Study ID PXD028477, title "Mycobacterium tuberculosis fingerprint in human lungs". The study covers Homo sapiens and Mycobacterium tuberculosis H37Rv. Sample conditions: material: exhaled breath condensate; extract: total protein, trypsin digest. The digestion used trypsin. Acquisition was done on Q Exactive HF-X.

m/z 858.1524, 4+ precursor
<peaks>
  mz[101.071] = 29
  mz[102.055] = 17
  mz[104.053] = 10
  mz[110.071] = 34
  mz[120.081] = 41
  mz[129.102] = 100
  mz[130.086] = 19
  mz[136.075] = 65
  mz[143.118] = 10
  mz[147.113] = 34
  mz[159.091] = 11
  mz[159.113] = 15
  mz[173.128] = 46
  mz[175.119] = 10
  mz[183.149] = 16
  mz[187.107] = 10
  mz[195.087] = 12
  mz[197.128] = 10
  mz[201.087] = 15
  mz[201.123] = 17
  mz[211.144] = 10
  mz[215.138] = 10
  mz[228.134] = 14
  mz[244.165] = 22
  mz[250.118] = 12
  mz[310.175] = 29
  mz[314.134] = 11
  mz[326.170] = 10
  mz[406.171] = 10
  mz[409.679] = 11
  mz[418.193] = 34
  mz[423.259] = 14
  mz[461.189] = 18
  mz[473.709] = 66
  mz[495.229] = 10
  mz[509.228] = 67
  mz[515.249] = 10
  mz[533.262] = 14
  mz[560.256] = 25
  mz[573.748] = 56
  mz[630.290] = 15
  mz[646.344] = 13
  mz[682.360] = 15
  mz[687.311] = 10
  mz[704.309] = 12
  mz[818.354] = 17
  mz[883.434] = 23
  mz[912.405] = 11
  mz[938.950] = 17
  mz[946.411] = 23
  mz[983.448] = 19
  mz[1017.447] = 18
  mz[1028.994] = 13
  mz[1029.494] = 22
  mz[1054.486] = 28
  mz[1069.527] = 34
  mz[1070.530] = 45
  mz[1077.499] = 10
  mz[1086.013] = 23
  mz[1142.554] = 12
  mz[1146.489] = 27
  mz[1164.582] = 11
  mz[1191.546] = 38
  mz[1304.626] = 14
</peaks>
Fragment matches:
* 147.11 = y1
* 310.18 = y2
* 423.26 = y3
* 682.36 = y5
* 912.41 = y7
* 983.45 = y8
* 1054.49 = y9
* 1191.55 = y10
* 1304.63 = y11
* 883.43 = y15^2
* 1028.99 = y17^2
* 1086.01 = y18^2
* 1142.55 = y19^2
* 195.09 = b2
* 461.19 = b4
* 560.26 = b5
* 704.31 = b7
* 818.35 = b9
* 409.68 = b9^2
* 946.41 = b10
* 473.71 = b10^2
* 1017.45 = b11
* 509.23 = b11^2
* 1146.49 = b12
* 573.75 = b12^2
* 630.29 = b13^2
* 687.31 = b14^2
* 129.10 = y1-18
* 130.09 = y1-17
* 938.95 = y16-17^2
* 1077.50 = y18-17^2
* 314.13 = b3-18
* 173.13 = internal SL-28
* 201.09 = internal AE
* 201.12 = internal SL
* 228.13 = internal IN
* 406.17 = internal NYQ
* 101.07 = Imm-Q
* 102.06 = Imm-E
* 104.05 = Imm-M
* 110.07 = Imm-H
* 120.08 = Imm-F
* 136.08 = Imm-Y
* 1029.49 = y17^2 13C
Interpretation: GHHEVGSGGQAEINYQFNSLLHAADDMQLYK
Confidence: secure
Calculated monoisotopic mass: 3428.5844 Da
Precursor error: -1.1 ppm
Matched intensity: 78%
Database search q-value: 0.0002
Organism: Mycobacterium tuberculosis
Precursor neutral mass: 3428.580 Da